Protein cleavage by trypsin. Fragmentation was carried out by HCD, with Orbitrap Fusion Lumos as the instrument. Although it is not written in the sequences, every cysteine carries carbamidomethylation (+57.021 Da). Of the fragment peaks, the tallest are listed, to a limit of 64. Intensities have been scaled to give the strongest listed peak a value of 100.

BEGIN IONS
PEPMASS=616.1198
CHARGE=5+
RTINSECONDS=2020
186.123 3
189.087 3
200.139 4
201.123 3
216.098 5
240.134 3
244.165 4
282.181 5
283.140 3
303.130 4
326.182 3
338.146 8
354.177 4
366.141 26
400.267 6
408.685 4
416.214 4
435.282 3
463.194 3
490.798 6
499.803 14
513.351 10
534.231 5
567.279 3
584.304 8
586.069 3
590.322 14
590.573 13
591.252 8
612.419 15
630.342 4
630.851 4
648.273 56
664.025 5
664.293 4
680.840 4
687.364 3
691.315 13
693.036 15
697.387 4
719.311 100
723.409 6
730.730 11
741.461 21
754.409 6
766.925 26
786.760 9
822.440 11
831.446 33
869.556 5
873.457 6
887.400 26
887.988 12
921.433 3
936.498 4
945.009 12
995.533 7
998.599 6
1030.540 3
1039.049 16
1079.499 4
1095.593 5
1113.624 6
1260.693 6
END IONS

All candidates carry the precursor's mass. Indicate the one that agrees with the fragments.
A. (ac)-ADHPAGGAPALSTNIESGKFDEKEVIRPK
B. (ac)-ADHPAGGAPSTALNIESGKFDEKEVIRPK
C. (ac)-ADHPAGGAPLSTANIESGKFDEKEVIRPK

Candidate A, (ac)-ADHPAGGAPALSTNIESGKFDEKEVIRPK. A count of matched b and y ions gives 34 for A, 27 for B and 27 for C.

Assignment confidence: near certain
Labelled peaks: 186.123 (int(GK)), 189.087 (int(ST)), 201.123 (int(LS)), 216.098 (int(TN)), 240.134 (int(APA)), 244.165 (y2), 282.181 (int(PAL)), 283.140 (int(PAGG)), 303.130 (int(STN)), 338.146 (a3), 354.177 (int(PAGGA)), 366.141 (b3), 400.267 (y3), 408.685 (b9²⁺), 416.214 (int(LSTN)), 435.282 (y7²⁺), 463.194 (b4), 490.798 (y8-H2O²⁺), 499.803 (y8²⁺), 513.351 (y4), 534.231 (b5), 584.304 (int(PALSTN)), 591.252 (b6), 612.419 (y5), 630.342 (y16³⁺), 630.851 (y10²⁺), 648.273 (b7), 664.025 (y17³⁺), 691.315 (a8), 693.036 (y18³⁺), 719.311 (b8), 723.409 (y12²⁺), 730.730 (y19³⁺), 741.461 (y6), 754.409 (y20³⁺), 766.925 (y13²⁺), 786.760 (y21³⁺), 822.440 (y14-H2O²⁺), 831.446 (y14²⁺), 869.556 (y7), 887.400 (b10), 887.988 (y15²⁺), 936.498 (y16-NH3²⁺), 945.009 (y16²⁺), 995.533 (y17²⁺), 998.599 (y8), 1030.540 (y18-NH3²⁺), 1039.049 (y18²⁺), 1095.593 (y19²⁺), 1113.624 (y9), 1260.693 (y10)